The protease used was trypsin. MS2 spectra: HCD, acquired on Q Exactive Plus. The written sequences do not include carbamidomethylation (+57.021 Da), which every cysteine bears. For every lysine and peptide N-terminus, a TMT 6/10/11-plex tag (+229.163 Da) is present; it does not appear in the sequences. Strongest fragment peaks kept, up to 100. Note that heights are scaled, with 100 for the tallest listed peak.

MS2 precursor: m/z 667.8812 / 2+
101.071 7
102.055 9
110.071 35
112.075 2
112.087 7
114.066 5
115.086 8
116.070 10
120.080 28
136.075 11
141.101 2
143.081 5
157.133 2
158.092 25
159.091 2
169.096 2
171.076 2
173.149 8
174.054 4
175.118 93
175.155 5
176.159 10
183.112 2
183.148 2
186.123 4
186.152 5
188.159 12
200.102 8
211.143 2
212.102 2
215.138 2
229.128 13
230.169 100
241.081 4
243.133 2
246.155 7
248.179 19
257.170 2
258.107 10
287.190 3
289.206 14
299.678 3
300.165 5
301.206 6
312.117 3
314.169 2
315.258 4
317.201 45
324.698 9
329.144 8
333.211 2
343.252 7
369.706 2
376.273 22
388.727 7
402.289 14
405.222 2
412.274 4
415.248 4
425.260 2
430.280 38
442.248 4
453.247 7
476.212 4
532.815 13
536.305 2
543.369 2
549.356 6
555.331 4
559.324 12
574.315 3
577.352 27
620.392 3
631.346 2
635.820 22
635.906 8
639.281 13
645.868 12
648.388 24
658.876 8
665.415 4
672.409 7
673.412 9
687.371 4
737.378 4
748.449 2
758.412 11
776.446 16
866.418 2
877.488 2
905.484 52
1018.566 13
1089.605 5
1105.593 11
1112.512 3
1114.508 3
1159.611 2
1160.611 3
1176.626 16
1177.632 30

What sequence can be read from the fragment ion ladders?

For precursor m/z 667.8812 and charge 2+: neutral mass 1333.748 Da.

y series, C-terminal end first, starting from the mass of water plus a proton (19.018):
y1 175.118: +156.100 = R
y2 246.155: +71.037 = A
y? 559.324: +313.169 = an open gap
y? 687.371: +128.047 = Q
y? 758.412: +71.041 = A
The gap from the last y ion to the whole peptide (MH+) is 576.34, which corresponds to an open gap

In the b series, reading runs from the N-terminus and begins at a proton (1.007):
b1 317.201: +316.194 = S with the terminal +229.16
b2 430.280: +113.079 = L/I
b3 577.352: +147.072 = F
b4 648.388: +71.036 = A
b5 776.446: +128.058 = Q
b6 905.484: +129.038 = E
b7 1018.566: +113.082 = L/I
b8 1089.605: +71.039 = A
Gap between the last b ion and the whole peptide (MH+, less water): 227.14 = a gap that may be A + R, or L/I + N, or Q + V (this step gives no order)

The matched sequence, SIFAQEIAAR, has a theoretical mass of 1333.756 Da. The mass differences alone cannot distinguish L from I.

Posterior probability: 99%
Matched peaks: tag ion at 230.17; y1 at 175.12; b6 at 905.48; b1 at 317.20; b2 at 430.28; imm. F at 120.08; b3 at 577.35; y1-NH3 at 158.09; b4 at 648.39; b5 at 776.45; a2 at 402.29; a1 at 289.21; b7 at 1018.57; y2-NH3 at 229.13; y5 at 559.32; y7 at 758.41; int QE at 258.11; imm. E at 102.06; int AQE at 329.14; parent-H2O++ at 658.88; int AQ at 200.10; int AA-CO at 115.09; imm. R-NH3 at 112.09; y2 at 246.16; y8++ at 453.25; imm. Q at 101.07; a3 at 549.36; int AA at 143.08; b8 at 1089.61; y3-NH3 at 300.17; int FAQE at 476.21; y6 at 687.37; b2-H2O at 412.27; a4 at 620.39; a6 at 877.49; int EI-CO at 215.14; int EIA at 314.17; int EI at 243.13; a5 at 748.45